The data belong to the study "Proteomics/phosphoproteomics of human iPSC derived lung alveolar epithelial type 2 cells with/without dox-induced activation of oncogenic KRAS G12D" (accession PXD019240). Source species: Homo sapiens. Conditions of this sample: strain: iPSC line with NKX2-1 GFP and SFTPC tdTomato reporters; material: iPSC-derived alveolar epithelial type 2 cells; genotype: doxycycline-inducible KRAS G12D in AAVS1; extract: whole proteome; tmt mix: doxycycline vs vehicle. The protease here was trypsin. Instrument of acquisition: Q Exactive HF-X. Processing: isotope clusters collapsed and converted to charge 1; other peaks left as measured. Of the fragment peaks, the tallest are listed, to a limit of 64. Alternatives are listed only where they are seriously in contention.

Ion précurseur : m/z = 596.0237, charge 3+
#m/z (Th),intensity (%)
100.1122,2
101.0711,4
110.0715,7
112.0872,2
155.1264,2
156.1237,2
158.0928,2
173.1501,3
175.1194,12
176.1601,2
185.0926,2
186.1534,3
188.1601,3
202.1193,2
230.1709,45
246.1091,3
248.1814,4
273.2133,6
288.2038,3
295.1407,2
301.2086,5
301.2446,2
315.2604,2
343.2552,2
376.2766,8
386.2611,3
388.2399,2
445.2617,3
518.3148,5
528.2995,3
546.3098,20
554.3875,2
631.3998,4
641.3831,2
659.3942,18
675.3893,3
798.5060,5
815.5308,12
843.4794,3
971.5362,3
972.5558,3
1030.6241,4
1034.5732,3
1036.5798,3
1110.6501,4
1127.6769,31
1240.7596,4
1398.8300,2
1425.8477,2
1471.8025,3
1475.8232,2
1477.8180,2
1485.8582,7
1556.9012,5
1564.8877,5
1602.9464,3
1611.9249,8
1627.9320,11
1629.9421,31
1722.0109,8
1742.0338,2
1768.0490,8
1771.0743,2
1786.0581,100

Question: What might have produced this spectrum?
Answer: [TMT6plex]-ASGTLPSQPK[TMT6plex]VSR - 99%

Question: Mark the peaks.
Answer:
1786.06 precursor
230.17 cleaved tag
1127.68 y8
546.31 b4
659.39 b5
175.12 y1
815.53 y5
1485.86 y12
273.21 a1
798.51 y5-NH3
301.21 b1
518.31 a4
1110.65 y8-NH3
631.40 a5
101.07 imm. Q
1030.62 y7
1240.76 y9
445.26 b3
528.30 b4-H2O
971.54 b8
843.48 b7
246.11 int SGT
158.09 y1-NH3
641.38 b5-H2O
1425.85 b10
1398.83 y11
388.24 b2
112.09 imm. R-NH3
554.39 int PK[TMT6plex]V

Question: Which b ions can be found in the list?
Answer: b1, b2, b3, b4, b5, b7, b8 and b10.

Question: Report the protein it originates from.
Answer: Eukaryotic translation initiation factor 4E transporter (EIF4ENIF1, Q9NRA8), residues 493 to 505.